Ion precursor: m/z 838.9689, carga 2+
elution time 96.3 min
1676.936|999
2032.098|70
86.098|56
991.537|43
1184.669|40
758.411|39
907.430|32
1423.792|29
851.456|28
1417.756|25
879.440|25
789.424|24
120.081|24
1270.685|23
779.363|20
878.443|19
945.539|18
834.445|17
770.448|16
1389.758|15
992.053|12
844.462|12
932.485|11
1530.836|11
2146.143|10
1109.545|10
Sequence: LLMDTLRAEGLGFLK
Conf.: possible, 60%
Next best: another sequence or form (possible, 40%)
Measured neutral mass: 1675.923 Da
Peak assignments:
86.098 Imm-L/I
120.081 Imm-F
1270.685 b12
1389.758 a13
1417.756 b13
1530.836 b14
1676.936 prec

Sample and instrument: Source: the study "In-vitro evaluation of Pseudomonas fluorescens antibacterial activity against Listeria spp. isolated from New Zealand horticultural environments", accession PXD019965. The biological source of the sample is Pseudomonas fluorescens. Sample conditions: material: cells; medium: BHI broth; time: 24 h growth; extract: whole-cell lysate, tryptic digest. Digestion of the proteins employed trypsin. The measurements were made on TripleTOF 6600.